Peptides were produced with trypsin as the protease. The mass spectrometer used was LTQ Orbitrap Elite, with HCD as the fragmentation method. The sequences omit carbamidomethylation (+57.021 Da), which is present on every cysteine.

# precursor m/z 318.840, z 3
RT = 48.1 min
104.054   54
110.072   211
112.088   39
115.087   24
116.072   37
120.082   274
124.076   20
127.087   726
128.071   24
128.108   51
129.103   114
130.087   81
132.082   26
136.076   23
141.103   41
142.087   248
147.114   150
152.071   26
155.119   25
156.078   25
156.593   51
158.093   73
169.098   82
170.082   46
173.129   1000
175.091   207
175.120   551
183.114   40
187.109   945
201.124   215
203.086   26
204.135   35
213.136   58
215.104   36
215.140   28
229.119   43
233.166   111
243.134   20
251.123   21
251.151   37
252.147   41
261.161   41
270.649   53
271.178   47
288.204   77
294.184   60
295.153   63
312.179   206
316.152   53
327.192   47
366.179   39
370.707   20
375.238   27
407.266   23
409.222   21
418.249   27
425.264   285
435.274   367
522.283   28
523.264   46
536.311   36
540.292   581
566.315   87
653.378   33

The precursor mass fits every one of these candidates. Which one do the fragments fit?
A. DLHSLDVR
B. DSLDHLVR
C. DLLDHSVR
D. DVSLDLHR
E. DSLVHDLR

DVSLDLHR, labeled D.

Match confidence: 99%
Fragment ions: 175.120 y1 | 312.179 y2 | 156.593 y2 2+ | 425.264 y3 | 213.136 y3 2+ | 540.292 y4 | 270.649 y4 2+ | 653.378 y5 | 327.192 y5 2+ | 370.707 y6 2+ | 215.104 b2 | 158.093 y1-NH3 | 295.153 y2-NH3 | 522.283 y4-H2O | 523.264 y4-NH3 | 187.109 a2 | 173.129 int SL-CO | 183.114 int SL-H2O | 201.124 int SL | 229.119 int LD | 251.151 int LH | 316.152 int SLD | 366.179 int DLH | 110.072 immonium H | 112.088 immonium R-NH3